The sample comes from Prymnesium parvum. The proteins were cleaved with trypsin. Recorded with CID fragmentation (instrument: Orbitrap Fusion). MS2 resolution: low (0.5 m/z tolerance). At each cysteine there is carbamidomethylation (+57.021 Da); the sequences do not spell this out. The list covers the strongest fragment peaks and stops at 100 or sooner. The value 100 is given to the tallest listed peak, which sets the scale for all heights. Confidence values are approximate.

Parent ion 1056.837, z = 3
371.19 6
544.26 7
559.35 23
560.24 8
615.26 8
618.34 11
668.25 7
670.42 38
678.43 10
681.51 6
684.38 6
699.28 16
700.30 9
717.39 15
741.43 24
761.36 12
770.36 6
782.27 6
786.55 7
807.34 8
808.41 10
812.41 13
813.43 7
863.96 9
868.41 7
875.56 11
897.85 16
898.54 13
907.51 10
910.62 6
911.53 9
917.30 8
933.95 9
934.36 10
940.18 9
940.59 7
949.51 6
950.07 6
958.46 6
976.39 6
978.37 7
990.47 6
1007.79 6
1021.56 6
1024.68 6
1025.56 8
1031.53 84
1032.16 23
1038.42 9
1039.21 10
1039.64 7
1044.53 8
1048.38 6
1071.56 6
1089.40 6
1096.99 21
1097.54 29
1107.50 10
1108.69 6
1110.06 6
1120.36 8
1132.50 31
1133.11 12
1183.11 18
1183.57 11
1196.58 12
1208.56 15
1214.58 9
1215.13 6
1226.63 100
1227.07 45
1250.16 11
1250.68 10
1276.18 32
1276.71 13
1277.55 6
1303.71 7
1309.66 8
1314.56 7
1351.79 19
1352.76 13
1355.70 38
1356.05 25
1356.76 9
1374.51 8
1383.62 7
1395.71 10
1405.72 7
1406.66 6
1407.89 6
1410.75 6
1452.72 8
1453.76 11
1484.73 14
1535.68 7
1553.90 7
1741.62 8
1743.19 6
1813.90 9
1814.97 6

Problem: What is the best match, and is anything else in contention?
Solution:
#1 SISDSQVSTAMPAVSADDRDSAFDAVSVLAR | firm

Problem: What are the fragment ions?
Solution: y10 = 1048.38, y12 = 1250.68, y14++ = 761.36, y17++ = 897.85, y20++ = 1031.53, y22++ = 1132.50, y23++ = 1183.11, y24++ = 1226.63, y25++ = 1276.18, y27++ = 1383.62, y29++ = 1484.73, b6 = 618.34, b7 = 717.39, b10 = 976.39, b11 = 1107.50, b14 = 1374.51, b27++ = 1355.70, b28++ = 1405.72, b7-H2O = 699.28, b10-H2O = 958.46, b11-H2O = 1089.40, b26-H2O++ = 1303.71, y21++ or b22++ = 1096.99, b7-H2O M+1 = 700.30, b11 M+1 = 1108.69

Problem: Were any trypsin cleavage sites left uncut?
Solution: 1 (after R19).

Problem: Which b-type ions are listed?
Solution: b6, b7, b10, b11, b14, b27 and b28.

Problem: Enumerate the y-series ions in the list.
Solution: y10, y12, y14, y17, y20, y22, y23, y24, y25, y27 and y29.

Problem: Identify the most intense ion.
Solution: m/z 1226.63 is labelled y24++, which refers to the last 24 residues (STAMPAVSADDRDSAFDAVSVLAR), charge 2+.